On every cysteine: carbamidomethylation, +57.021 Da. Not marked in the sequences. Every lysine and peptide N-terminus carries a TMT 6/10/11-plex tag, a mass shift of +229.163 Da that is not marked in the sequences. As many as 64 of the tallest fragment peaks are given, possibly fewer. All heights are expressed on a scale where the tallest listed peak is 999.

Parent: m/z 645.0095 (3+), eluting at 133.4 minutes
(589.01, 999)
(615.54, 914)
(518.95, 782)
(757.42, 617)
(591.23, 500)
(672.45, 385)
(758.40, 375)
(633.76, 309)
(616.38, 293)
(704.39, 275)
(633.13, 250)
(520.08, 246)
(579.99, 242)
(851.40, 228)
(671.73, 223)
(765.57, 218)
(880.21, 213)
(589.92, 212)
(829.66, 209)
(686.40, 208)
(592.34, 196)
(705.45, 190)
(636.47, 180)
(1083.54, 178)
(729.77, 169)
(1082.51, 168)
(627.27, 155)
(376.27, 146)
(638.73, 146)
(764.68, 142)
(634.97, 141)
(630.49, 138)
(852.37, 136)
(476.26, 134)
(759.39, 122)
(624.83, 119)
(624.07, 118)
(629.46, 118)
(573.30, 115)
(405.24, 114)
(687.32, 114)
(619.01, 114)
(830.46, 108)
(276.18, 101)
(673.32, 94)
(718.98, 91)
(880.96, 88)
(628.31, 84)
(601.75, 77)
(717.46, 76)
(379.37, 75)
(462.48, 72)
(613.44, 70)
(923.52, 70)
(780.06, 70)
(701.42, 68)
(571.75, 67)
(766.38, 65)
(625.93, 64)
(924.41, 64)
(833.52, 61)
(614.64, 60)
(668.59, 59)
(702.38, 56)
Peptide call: VVEEAPS(+27.99)IFLDAETR - moderate, 80%
Fragment ions:
276.18,y2
405.24,y3
476.26,y4
573.30,y5-H2O
579.99,y10-H2O^2
589.01,y10^2
591.23,y5
592.34,y5 13C
615.54,b9^2
686.40,b4
704.39,y6
757.42,b5
758.40,b5 13C
829.66,b13^2
851.40,y7
852.37,y7 13C
880.21,b14^2
1082.51,b8

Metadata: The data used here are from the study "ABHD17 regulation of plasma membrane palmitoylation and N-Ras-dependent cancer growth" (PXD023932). The analysed material came from Homo sapiens. The sample: strain: OCI-AML3; material: cells. Digestion: trypsin. Fragmentation mode: CID. Fragment tolerance: 0.5 m/z.